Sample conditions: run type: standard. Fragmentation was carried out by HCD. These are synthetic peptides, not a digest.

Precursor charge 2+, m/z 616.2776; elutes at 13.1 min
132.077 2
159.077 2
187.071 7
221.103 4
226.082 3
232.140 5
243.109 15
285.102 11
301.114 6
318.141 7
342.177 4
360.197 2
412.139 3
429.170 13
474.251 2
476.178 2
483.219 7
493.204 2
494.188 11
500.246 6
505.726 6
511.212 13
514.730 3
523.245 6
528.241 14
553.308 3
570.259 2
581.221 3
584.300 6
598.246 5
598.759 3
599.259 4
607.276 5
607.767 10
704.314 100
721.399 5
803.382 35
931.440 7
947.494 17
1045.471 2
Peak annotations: {"y2": 232.140, "y3": 360.197, "y6": 704.314, "y7": 803.382, "y8": 931.440, "y9 2+": 523.245, "b2": 187.071, "b3": 301.114, "b4": 429.170, "b5": 528.241, "y9-NH3 2+": 514.730, "b5-NH3": 511.212, "b6-NH3": 598.246, "a2": 159.077, "a5": 500.246, "p-H2O 2+": 607.276, "p-NH3 2+": 607.767, "NQ internal": 243.109, "NQV internal": 342.177}
Candidate: GENQVSPC(cam)QGR [0.99]
Modified residues: carbamidomethylation on C8 | Elemental formula: C47H78N18O19S | Intensity explained: 71% | Precursor neutral mass: 1230.541 Da | Order not fixed by the main ion series: G1-E2, S6-C8, G10-R11